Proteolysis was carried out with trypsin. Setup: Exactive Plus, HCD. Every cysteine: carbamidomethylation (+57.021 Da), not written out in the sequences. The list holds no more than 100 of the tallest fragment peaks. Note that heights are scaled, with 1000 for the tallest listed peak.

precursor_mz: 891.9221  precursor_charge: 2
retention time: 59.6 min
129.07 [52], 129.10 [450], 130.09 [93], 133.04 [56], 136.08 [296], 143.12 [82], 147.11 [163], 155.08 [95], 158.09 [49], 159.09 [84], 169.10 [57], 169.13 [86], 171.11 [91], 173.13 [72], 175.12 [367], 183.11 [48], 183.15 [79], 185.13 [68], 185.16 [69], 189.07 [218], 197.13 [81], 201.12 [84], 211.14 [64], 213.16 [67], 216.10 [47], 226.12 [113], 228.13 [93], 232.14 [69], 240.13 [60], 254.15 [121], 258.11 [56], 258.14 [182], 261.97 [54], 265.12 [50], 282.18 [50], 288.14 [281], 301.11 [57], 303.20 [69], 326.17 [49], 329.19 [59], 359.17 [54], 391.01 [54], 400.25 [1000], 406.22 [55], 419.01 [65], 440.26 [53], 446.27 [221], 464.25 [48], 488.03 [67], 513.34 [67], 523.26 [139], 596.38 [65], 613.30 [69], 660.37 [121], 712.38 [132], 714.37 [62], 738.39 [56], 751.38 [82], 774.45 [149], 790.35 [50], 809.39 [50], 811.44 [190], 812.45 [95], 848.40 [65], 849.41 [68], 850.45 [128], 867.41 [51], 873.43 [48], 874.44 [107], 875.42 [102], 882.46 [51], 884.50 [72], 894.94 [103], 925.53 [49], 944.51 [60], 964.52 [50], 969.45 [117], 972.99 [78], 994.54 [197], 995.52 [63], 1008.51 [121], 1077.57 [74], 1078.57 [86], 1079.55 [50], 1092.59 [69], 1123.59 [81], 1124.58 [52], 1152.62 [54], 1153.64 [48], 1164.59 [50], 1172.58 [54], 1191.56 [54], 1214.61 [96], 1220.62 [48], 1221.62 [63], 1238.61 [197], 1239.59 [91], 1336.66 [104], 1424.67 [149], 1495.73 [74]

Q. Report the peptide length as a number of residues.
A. The peptide has 18 residues.

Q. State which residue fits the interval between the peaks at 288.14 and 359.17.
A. The match is alanine (A): gap 71.03, residue mass 71.04.

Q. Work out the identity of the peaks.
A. 129.10 -> y(1)-H2O, 130.09 -> y(1)-NH3, 136.08 -> Imm-Y, 147.11 -> y(1), 189.07 -> b(2), 228.13 -> internal GVA, 254.15 -> internal PGV, 258.11 -> internal AGE, 288.14 -> b(3), 303.20 -> y(3), 359.17 -> b(4), 400.25 -> y(4), 513.34 -> y(5), 774.45 -> y(8), 994.54 -> y(10), 1123.59 -> y(11), 1238.61 -> y(12), 1424.67 -> y(14), 1495.73 -> y(15)

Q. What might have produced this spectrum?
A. MGVAGEDEGYGGFIPGVK
Probability: 99%
Other possibilities: none

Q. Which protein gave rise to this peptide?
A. NADP(+)-dependent formate dehydrogenase subunit beta (fdhB, P77907), residues 408 to 425; it is shared, with other genes numbering 2.

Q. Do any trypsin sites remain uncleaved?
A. None were missed.

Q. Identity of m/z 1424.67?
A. The ion at m/z 1424.67 is y(14), corresponding to the last 14 residues (GEDEGYGGFIPGVK), charge 1+.